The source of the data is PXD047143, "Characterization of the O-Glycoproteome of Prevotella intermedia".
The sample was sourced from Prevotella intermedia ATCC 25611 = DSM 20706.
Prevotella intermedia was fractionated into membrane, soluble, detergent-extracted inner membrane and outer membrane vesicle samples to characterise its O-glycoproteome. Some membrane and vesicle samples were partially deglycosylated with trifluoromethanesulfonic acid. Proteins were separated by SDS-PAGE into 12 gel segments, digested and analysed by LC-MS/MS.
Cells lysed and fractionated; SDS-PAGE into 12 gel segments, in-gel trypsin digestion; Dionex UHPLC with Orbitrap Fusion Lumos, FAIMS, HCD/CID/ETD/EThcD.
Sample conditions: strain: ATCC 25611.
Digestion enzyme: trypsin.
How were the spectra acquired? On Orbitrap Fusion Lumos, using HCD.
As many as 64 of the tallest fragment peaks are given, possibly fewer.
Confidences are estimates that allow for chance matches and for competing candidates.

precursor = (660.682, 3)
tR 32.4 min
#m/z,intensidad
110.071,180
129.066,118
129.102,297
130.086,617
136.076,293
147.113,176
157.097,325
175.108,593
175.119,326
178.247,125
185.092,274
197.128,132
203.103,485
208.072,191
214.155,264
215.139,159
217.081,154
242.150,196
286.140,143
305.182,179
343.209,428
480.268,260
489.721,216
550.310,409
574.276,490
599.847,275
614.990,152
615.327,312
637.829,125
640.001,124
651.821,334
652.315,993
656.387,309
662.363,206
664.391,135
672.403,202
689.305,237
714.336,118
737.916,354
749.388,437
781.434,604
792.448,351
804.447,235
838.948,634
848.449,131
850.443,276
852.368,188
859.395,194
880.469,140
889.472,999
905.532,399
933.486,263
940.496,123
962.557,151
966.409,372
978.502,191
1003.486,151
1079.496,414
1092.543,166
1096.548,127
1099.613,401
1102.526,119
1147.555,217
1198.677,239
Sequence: TTTDSYIVH[Carbamidomethyl]LQAIHPAR [favoured, 75%]
Measured neutral mass: 1979.024 Da
Identified fragments:
889.47: y15²⁺
838.95: y14²⁺
781.43: y13²⁺
175.11: a2
203.10: b2
343.21: y3
550.31: y9²⁺
1099.61: y9
905.53: y8
737.92: y12²⁺
792.45: y7
175.12: y1
656.39: y11²⁺
136.08: Y immonium
599.85: y10²⁺
185.09: b2-H2O
214.16: internal LQ-CO
480.27: y4
1198.68: y10
242.15: internal LQ
110.07: H immonium
217.08: internal TD
286.14: b3-H2O
880.47: y15-H2O²⁺
664.39: y6